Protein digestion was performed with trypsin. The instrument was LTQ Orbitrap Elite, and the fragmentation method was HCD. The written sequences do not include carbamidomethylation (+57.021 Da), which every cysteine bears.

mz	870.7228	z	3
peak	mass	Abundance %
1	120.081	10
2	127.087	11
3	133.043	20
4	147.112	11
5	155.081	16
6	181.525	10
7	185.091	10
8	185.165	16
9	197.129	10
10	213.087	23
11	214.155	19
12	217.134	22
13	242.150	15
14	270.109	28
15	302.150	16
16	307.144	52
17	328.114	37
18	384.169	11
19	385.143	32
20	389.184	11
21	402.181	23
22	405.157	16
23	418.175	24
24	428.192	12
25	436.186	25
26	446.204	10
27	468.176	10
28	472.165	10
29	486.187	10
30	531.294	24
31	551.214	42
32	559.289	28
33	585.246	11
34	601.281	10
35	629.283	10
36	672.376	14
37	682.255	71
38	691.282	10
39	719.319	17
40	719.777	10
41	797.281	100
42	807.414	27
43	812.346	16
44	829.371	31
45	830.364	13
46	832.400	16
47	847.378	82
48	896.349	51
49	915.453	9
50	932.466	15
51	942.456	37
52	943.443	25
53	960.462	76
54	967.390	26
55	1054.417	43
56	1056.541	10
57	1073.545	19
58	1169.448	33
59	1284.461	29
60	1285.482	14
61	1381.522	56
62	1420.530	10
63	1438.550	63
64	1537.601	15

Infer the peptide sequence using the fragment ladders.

Neutral precursor mass: 2609.147 Da, from m/z 870.7228 at charge 3+.

y ions, from the C-terminus, starting at water plus a proton (19.018):
y1 147.112: +128.094 = K
y2 307.144: +160.032 = C(+57.02)
y3 436.186: +129.042 = E
y4 551.214: +115.028 = D
y5 682.255: +131.041 = M
y6 797.281: +115.026 = D
y7 896.349: +99.068 = V
y8 967.390: +71.041 = A
y9 1054.417: +87.027 = S
y10 1169.448: +115.031 = D
y11 1284.461: +115.013 = D
y12 1381.522: +97.061 = P
y13 1438.550: +57.028 = G
y14 1537.601: +99.051 = V
From the last y ion to the intact peptide (MH+): 1072.55 = an unread stretch

Starting from a proton (1.007), the b series reads from the N-terminus:
b2 242.150: +241.143 = tentatively L/I + Q, order unknown
b3 402.181: +160.031 = C(+57.02)
b? 847.378: +445.197 = an unread stretch
b? 960.462: +113.084 = L/I
b? 1073.545: +113.083 = L/I

So far the sequence reads <241.143>C<445.197>LLVGPDDSAVDMDECK, with masses in place of the unread parts. Any L could be I.

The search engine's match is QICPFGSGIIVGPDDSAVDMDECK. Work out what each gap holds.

QI weighs 241.143, for the gap of 241.143.
PFGSG weighs 445.196, for the gap of 445.197.
The peptide's calculated mass is 2609.145 Da.

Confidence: confident, 99%
Ion assignments: 797.281 = y(6), 847.378 = b(8), 960.462 = b(9), 682.255 = y(5), 1438.550 = y(13), 1381.522 = y(12), 307.144 = y(2), 896.349 = y(7), 1054.417 = y(9), 551.214 = y(4), 328.114 = int PDD, 942.456 = b(9)-18, 1169.448 = y(10), 829.371 = b(8)-18, 1284.461 = y(11), 559.289 = int PFGSGI, 270.109 = int GPD, 967.390 = y(8), 436.186 = y(3), 943.443 = b(9)-17, 418.175 = y(3)-18, 213.087 = int PD, 402.181 = b(3), 133.043 = imm C(cam), 1073.545 = b(10), 214.155 = a(2), 302.150 = int PFG, 405.157 = int CPF, 155.081 = int GP, 1537.601 = y(14), 242.150 = b(2), 932.466 = a(9), 127.087 = int GP-28, 384.169 = b(3)-18, 147.112 = y(1), 389.184 = int PFGS, 719.777 = y(13)^2, 120.081 = imm F, 1420.530 = y(13)-18, 446.204 = int PFGSG, 486.187 = int PDDSA, 629.283 = b(5)-17, 185.091 = int PD-28